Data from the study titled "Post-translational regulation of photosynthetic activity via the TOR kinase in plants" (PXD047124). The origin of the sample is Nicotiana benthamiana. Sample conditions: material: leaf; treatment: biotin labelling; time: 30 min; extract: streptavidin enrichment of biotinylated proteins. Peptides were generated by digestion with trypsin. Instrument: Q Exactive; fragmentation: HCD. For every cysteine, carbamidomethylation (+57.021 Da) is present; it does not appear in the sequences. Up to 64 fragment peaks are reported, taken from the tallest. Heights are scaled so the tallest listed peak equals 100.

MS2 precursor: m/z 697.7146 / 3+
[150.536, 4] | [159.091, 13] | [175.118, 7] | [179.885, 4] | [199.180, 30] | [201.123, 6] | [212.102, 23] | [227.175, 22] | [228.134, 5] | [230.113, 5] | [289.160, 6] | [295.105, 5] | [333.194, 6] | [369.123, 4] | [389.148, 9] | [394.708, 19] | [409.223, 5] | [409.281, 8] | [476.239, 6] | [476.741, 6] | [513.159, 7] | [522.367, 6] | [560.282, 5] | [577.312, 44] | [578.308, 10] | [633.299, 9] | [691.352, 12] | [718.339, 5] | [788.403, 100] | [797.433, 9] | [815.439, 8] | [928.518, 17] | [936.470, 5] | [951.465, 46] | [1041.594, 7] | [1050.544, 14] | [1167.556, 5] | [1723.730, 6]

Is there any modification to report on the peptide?
The answer is no.

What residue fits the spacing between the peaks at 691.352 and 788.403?
Taking the difference yields 97.051, in agreement with proline (P), residue mass 97.053.

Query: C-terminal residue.
R (arginine).

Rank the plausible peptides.
#1 LILSLMEQLVYPNPAAYR (confidence 99%)

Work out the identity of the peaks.
y7: 788.403
y8: 951.465
y5: 577.312
a2: 199.180
int. PN: 212.102
b2: 227.175
y7^2: 394.708
b8: 928.518
y9: 1050.544
y6: 691.352
int. MEQ: 389.148
b4-H2O: 409.281
y1: 175.118
b9: 1041.594
y8^2+i: 476.741
y5^2: 289.160
y8^2: 476.239
int. LS: 201.123
b5-H2O: 522.367
y5-NH3: 560.282
y3: 409.223

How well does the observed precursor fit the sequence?
From the calculated m/z, 697.7151, an error of -0.7 ppm follows.

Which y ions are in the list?
y1, y3, y5, y6, y7, y8 and y9.

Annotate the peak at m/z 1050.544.
m/z 1050.544 is due to y9, that is, the last 9 residues (VYPNPAAYR), charge 1+.